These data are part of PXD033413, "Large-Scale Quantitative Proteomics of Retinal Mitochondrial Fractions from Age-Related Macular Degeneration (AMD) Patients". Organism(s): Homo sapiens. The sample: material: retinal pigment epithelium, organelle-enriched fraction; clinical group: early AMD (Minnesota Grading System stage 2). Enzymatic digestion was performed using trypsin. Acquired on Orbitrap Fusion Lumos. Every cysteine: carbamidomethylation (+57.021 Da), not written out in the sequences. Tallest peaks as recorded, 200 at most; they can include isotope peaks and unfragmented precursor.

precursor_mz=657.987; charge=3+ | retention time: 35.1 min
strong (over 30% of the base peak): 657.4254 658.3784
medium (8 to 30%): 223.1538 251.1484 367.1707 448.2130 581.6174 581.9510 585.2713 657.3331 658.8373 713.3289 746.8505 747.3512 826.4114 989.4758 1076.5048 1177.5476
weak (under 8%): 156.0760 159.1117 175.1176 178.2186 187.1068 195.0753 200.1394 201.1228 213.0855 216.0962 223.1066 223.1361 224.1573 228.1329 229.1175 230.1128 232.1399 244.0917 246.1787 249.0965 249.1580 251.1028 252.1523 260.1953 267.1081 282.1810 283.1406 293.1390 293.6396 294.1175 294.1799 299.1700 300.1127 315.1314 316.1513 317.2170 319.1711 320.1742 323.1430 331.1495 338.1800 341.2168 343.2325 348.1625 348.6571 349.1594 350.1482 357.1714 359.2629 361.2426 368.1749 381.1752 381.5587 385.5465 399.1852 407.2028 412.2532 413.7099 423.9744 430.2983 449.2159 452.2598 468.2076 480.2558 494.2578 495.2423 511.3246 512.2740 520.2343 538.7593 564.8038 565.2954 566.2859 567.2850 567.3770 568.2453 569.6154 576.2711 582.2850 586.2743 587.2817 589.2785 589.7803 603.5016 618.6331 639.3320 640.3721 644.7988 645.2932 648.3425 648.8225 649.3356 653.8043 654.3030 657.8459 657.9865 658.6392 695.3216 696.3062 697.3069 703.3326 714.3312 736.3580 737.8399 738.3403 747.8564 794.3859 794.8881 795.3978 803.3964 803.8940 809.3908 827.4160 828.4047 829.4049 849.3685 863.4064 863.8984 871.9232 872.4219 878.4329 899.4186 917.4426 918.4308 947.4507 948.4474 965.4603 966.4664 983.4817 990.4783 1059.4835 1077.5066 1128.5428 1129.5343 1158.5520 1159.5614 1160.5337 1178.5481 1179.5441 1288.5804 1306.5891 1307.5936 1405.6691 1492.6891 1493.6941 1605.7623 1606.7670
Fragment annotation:
ion	m/z
y5	585.27
y6	713.33
b3	367.17
y7	826.41
int HL	251.15
y4	448.21
int HL-CO	223.15
y9	1076.50
y13++	746.85
y10	1177.55
y15+++	581.62
y15+++ 13C	581.95
y8	989.48
y13++ 13C	747.35
y3	319.17
y13	1492.69
y6 13C	714.33
y11	1306.59
y13 13C	1493.69
y15++ 13C	872.42
y10 13C	1178.55
y5++	293.14
y15++	871.92
y14++ 13C	803.89
y9 13C	1077.51
y7 13C	827.42
b9-H2O	965.46
y11 13C	1307.59
y5 13C	586.27
y8 13C	990.48
int SV-CO	159.11
b2	230.11
b3-H2O	349.16
y6-NH3++	348.66
y6-NH3	696.31
y11++	653.80
b7	795.40
b5	567.29
y14++	803.40
y6-H2O++	348.16
int HE-H2O	249.10
y15+++ 13C2	582.29
y10++	589.28
y1	175.12
b4	480.26
y12++	703.33
y6-H2O	695.32
y4 13C	449.22
y11++ 13C	654.30
parent+++	657.99
y7++	413.71
b9-H2O 13C	966.47
b2-NH3	213.09
y11-H2O++	644.80
b6-H2O	648.34
a4	452.26
int SV	187.11
y5++ 13C	293.64
int LS	201.12
y14-H2O++	794.39
y9++	538.76
y13-NH3++	738.34
y11-H2O	1288.58
y3 13C	320.17
b3 13C	368.17
y14	1605.76
y8++	495.24
int VE	229.12
b9	983.48
b16++	899.42
int SY-CO	223.11
b8-H2O	878.43
y10++ 13C	589.78
y6-NH3 13C	697.31
y2	232.14
int HLS	338.18
y10-NH3	1160.53
y12	1405.67
y15-NH3++	863.41
b6-NH3	649.34
y10 13C2	1179.54
y14-H2O++ 13C	794.89
y5-NH3	568.25
y13++ 13C2	747.86
y13-H2O++	737.84
y7-NH3	809.39
int SY	251.10
y9-NH3	1059.48
int HL 13C	252.15
y14 13C	1606.77
int HE	267.11
y5 13C2	587.28
b3-NH3	350.15
int SVE	316.15
y6++	357.17
y4-NH3++	216.10
int HL-CO 13C	224.16
What it could be:
* TQHLSVETSYLQHESGR: 99%
Chemical formula: C83H130N26O30
Explained intensity: 59%
Backbone bonds with an ion: 15 of 16
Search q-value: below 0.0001
Protein match: Mitochondrial chaperone BCS1 (BCS1L, Q9Y276)
Species: Homo sapiens
Observed mass: 1970.939 Da